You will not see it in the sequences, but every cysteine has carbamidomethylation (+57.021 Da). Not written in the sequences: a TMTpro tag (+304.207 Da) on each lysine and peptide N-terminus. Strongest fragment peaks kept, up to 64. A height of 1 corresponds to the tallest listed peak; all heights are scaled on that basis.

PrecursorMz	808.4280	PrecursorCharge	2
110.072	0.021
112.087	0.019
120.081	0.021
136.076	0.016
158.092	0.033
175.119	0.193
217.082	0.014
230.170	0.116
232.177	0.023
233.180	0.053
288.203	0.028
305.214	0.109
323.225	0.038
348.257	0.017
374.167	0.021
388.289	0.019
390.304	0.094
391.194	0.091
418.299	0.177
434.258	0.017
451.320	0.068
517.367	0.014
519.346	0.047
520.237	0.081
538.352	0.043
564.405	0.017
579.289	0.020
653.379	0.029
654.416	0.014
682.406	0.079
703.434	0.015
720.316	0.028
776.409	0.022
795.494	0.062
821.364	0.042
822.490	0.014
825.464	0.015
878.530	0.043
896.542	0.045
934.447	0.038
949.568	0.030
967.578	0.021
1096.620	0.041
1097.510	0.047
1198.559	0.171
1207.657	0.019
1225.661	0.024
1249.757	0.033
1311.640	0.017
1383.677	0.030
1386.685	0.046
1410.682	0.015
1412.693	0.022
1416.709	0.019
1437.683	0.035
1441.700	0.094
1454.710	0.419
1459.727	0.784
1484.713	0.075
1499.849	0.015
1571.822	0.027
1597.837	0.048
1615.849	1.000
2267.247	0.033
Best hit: ITYLTAEESER
Estimated confidence: confident
PTMs: only the fixed ones
Elemental formula: C64[13C]7H115N15[15N]2O25
Theoretical neutral mass: 1614.8426 Da
Error: -0.7 ppm
Share of listed intensity explained: 53%
Bonds covered: 9 of 10
Taxon: Python bivittatus
Measured neutral mass: 1614.841 Da
Identified fragments:
112.087 → imm R-17
136.076 → imm Y
158.092 → y1-17
175.119 → y1
305.214 → cleaved tag
374.167 → y3-17
390.304 → a1
391.194 → y3
418.299 → b1
519.346 → b2
520.237 → y4
654.416 → a3
682.406 → b3
720.316 → y6
795.494 → b4
821.364 → y7
878.530 → b5-18
896.542 → b5
934.447 → y8
949.568 → b6-18
967.578 → b6
1096.620 → b7
1097.510 → y9
1198.559 → y10
1207.657 → b8-18
1225.661 → b8
1615.849 → precursor

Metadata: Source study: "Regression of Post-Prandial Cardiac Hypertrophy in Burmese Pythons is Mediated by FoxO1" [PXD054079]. Source organism: Python bivittatus. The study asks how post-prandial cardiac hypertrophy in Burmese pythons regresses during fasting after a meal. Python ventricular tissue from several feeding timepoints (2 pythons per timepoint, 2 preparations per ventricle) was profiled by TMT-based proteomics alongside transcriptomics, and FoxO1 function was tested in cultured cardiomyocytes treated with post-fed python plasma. Ventricle lysed in SDS buffer, reduced/alkylated, SP3 digestion with Lys-C/trypsin, TMTpro 16-plex labelling, high-pH reversed-phase fractionation into 12 fractions, nano C18 LC on Q Exactive HF-X, HCD MS2 data-dependent top-15. The sample: material: heart ventricle tissue; mixed: pooled feeding timepoints (TMT multiplex). Proteins were proteolysed with trypsin. Instrument used: Q Exactive HF-X. The software merged each recognised isotope cluster into one peak at charge 1.